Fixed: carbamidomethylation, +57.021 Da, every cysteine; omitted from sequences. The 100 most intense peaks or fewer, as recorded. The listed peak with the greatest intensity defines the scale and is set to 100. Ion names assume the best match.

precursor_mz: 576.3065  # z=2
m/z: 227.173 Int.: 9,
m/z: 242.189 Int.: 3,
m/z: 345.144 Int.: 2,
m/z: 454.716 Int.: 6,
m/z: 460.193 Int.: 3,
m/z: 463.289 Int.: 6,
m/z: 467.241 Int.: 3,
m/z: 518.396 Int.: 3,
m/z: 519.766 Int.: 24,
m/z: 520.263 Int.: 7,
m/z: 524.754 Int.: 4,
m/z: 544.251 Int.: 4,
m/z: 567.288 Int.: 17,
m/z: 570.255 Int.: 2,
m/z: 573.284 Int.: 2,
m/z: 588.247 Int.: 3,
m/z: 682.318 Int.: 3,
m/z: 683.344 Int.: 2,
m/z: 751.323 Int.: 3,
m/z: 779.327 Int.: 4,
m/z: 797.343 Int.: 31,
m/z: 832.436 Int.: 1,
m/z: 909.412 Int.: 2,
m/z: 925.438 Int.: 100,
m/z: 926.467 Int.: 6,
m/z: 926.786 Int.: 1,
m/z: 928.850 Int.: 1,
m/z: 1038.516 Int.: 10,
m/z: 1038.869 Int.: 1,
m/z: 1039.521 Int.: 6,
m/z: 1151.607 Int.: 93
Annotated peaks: 227.173 b2 | 454.716 y7-17^2 | 519.766 y8^2 | 520.263 y8^2 isotope | 567.288 y4 | 682.318 y5 | 779.327 y6-18 | 797.343 y6 | 925.438 y7 | 1038.516 y8 | 1039.521 y8 isotope | 1151.607 prec
Assignment: ILKDDTQYR, 99%
Precursor mass error: +0.2 ppm
Share of listed intensity explained: 85%
Bond coverage: 5 of 8
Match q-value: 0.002
Observed mass: 1150.598 Da
Order taken from the database: T6-R9

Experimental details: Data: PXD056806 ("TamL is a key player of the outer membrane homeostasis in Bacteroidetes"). The sample was taken from Flavobacterium johnsoniae. Sample details: medium: CYE medium. Enzymatic digestion was performed using trypsin. Instrument | timsTOF Pro.